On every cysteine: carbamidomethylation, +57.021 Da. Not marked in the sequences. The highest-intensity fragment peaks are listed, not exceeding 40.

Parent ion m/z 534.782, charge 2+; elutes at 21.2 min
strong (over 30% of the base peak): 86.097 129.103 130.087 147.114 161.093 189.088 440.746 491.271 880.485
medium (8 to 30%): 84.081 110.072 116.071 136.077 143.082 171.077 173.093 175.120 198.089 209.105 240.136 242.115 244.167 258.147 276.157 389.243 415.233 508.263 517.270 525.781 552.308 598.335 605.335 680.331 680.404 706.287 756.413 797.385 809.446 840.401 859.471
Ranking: {"STAEKYIEK": "confident, 99%"}
Molecular formula: C47H77N11O17 | Matched intensity: 72%
Peak annotations:
129.103 → y1-H2O
147.114 → y1
880.485 → y7
161.093 → a2
86.097 → imm L/I
491.271 → y8++
130.087 → y1-NH3
189.088 → b2
440.746 → y7++
84.081 → imm K-NH3
680.404 → y5
171.077 → b2-H2O
258.147 → y2-H2O
242.115 → b3-H2O
809.446 → y6
552.308 → y4
276.157 → y2
680.331 → b6
525.781 → precursor-H2O++
136.077 → imm Y
389.243 → y3
173.093 → TA internal
517.270 → b5

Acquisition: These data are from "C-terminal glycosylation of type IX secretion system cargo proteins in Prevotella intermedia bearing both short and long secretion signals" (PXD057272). Sample organism: Prevotella intermedia ATCC 25611 = DSM 20706. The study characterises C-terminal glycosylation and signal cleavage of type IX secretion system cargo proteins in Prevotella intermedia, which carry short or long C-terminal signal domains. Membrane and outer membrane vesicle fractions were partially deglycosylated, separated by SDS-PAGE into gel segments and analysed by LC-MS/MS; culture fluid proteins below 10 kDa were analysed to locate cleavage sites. Sample details: strain: ATCC 25611; medium: brain-heart infusion and tryptic soy broth with hemin, vitamin K and cysteine; time: 24 h growth. Protein digestion was performed with trypsin. MS/MS acquired on Orbitrap Fusion Lumos.